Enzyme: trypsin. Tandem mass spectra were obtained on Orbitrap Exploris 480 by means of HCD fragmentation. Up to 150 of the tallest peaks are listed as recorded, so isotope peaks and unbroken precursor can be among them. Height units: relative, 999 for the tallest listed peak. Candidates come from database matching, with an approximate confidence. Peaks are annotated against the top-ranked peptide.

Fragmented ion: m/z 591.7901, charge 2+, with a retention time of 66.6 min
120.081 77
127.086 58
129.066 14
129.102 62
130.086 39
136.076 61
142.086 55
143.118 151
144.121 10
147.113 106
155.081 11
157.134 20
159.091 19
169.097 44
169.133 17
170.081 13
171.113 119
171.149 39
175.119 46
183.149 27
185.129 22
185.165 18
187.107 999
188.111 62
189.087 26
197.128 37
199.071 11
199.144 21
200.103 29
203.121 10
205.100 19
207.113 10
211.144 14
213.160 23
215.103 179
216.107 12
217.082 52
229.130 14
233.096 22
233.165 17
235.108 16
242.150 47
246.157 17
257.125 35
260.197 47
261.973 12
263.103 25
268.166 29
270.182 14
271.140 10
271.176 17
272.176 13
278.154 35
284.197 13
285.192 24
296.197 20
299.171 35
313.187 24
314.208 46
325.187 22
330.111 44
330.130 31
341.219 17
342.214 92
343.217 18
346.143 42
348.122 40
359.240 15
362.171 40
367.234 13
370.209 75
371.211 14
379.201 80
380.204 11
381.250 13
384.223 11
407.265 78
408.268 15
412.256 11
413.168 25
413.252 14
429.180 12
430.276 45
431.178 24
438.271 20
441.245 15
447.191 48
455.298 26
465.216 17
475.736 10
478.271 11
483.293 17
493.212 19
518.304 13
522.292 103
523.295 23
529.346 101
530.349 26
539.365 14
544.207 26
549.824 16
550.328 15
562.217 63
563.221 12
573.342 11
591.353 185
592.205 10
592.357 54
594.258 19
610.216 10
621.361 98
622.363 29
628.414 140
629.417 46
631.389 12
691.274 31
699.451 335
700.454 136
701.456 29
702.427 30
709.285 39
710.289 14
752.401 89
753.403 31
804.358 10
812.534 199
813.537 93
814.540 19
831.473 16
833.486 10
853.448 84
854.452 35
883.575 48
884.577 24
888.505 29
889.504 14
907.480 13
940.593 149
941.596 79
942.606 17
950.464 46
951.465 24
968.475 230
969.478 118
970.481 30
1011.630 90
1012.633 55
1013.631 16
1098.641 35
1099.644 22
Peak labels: {"147.113": "y1 +K", "260.197": "y2 +I", "407.265": "y3 +F", "522.292": "y4 +D", "621.361": "y5 +V", "752.401": "y6 +M", "853.448": "y7 +T", "968.475": "y8 +D", "215.103": "b2 +DV", "330.130": "b3 +D", "431.178": "b4 +T", "562.217": "b5 +M", "129.102": "y1-H2O", "130.086": "y1-NH3", "950.464": "y8-H2O", "475.736": "y8-H2O(2+)", "413.168": "b4-H2O", "544.207": "b5-H2O", "187.107": "a2", "189.087": "internal DT-CO", "199.071": "internal DT-H2O", "205.100": "internal TM-CO", "217.082": "internal DT", "233.096": "internal TM", "235.108": "internal DF-CO", "263.103": "internal DF", "330.111": "internal DTM-H2O", "346.143": "internal MVD", "348.122": "internal DTM", "362.171": "internal VDF", "447.191": "internal VDTM", "493.212": "internal MVDF", "120.081": "immonium F", "188.111": "a2 M+1", "216.107": "b2 M+1", "408.268": "y3 M+1", "523.295": "y4 M+1", "563.221": "b5 M+1", "622.363": "y5 M+1", "753.403": "y6 M+1", "854.452": "y7 M+1", "951.465": "y8-H2O M+1", "969.478": "y8 M+1", "970.481": "y8 M+2"}
Possible sequences:
  DVDTMVDFIK (0.99)
Mods: none | Molecular formula: C52H83N11O18S | Precursor mass error: +1.5 ppm | Share of listed intensity explained: 44% | Cleavages seen: 8 of 9 | Observed mass: 1181.566 Da
Likely also present: GLAGAIAVVAIAR (2+), giving b2 171.113, y1 175.119, b3 242.150, y2 246.157, b4 299.171, y3 359.240, b5 370.209, y4 430.276, b6 483.293, y5 529.346, y6 628.414, y7 699.451, y8 812.534, y9 883.575, y10 940.593, y11 1011.630